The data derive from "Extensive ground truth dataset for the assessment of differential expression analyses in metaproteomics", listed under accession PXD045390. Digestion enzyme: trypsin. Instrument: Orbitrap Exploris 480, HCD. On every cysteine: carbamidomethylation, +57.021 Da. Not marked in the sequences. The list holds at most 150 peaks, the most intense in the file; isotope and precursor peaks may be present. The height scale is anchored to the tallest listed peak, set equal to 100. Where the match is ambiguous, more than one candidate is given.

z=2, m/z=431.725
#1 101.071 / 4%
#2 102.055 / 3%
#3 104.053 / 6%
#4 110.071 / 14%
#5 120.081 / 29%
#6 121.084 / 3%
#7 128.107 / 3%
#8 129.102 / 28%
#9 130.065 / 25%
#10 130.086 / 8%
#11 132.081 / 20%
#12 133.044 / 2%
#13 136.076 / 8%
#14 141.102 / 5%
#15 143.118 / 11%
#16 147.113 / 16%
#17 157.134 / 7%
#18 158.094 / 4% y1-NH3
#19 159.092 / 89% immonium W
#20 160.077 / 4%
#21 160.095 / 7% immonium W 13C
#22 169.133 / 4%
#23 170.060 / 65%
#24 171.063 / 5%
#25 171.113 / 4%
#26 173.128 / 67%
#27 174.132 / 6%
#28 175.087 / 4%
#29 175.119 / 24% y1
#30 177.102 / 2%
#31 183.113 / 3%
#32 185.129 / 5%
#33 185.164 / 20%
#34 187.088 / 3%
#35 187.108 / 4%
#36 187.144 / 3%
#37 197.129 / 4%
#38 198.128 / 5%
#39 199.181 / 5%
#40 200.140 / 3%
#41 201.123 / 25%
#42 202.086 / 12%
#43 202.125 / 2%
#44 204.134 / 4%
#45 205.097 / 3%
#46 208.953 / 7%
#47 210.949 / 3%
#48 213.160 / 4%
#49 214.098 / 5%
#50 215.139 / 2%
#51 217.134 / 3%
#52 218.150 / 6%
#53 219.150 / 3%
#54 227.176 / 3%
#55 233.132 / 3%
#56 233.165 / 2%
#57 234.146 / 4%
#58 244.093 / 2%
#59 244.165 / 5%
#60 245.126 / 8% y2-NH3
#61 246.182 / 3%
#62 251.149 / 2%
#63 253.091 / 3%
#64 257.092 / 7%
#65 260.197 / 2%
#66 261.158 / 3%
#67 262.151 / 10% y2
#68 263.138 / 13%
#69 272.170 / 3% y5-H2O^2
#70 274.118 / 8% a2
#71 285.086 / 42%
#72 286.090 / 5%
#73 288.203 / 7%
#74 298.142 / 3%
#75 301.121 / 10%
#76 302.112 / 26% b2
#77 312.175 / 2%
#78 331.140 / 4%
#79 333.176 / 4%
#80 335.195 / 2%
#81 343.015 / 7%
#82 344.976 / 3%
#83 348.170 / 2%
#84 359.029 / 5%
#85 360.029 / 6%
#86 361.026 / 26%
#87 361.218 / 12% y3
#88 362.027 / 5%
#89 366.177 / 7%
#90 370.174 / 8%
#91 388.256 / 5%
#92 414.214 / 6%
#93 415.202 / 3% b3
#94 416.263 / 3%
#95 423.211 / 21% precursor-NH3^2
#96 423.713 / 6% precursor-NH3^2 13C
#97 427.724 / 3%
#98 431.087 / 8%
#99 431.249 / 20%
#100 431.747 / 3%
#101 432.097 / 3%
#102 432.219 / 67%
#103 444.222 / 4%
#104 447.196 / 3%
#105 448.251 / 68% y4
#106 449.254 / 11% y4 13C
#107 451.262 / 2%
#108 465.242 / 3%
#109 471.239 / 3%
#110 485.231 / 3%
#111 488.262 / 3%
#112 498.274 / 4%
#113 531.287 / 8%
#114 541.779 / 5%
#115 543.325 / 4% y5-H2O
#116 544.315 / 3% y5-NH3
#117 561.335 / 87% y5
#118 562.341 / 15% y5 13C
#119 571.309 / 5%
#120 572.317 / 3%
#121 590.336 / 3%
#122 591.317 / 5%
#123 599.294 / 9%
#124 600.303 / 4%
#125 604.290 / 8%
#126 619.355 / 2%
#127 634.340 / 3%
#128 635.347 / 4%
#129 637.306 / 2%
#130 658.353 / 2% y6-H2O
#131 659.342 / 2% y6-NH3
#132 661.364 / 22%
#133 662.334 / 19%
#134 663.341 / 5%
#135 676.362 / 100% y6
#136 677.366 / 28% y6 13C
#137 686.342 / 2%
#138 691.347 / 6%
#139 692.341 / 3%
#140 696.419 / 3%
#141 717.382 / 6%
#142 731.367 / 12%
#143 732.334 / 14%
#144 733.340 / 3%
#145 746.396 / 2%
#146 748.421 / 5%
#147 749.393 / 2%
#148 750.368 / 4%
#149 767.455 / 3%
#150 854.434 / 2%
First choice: WDISVSR
Confidence in the match: high, 99%
Competing matches: none found
Elemental formula: C38H59N11O12 | Monoisotopic mass: 861.4345 Da | Intensity explained: 35% | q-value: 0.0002 | Neutral mass: 861.435 Da